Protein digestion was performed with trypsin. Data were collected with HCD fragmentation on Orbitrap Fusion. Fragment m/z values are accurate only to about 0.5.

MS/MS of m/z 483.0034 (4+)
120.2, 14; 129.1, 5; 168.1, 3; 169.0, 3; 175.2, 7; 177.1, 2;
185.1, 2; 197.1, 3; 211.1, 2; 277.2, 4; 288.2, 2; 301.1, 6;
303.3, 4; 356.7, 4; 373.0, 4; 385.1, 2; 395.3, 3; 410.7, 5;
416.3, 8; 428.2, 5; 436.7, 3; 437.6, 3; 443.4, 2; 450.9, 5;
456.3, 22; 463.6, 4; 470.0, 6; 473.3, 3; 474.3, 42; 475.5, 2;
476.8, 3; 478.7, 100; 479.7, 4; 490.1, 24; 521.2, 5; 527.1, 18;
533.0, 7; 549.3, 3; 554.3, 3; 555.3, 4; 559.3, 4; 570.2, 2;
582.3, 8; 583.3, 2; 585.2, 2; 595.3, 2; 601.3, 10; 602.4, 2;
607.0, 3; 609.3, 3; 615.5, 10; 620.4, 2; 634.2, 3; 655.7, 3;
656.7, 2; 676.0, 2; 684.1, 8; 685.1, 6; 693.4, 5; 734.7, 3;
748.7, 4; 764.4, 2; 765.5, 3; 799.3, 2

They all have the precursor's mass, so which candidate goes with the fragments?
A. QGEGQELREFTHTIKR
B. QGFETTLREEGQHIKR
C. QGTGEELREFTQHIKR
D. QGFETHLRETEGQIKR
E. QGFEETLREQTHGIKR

Option D, QGFETHLRETEGQIKR. How many b and y ions does each candidate match? 8 for A, 15 for B, 12 for C, 20 for D and 12 for E.

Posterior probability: 99%
Fragment ions:
mz,ion
120.2,Imm-F
175.2,y1
303.3,y2
456.3,y11+++
478.7,precursor-H2O++++
490.1,y12+++
527.1,y13-H2O+++ or y4-NH3
601.3,y5
602.4,y5 isotope
615.5,y10++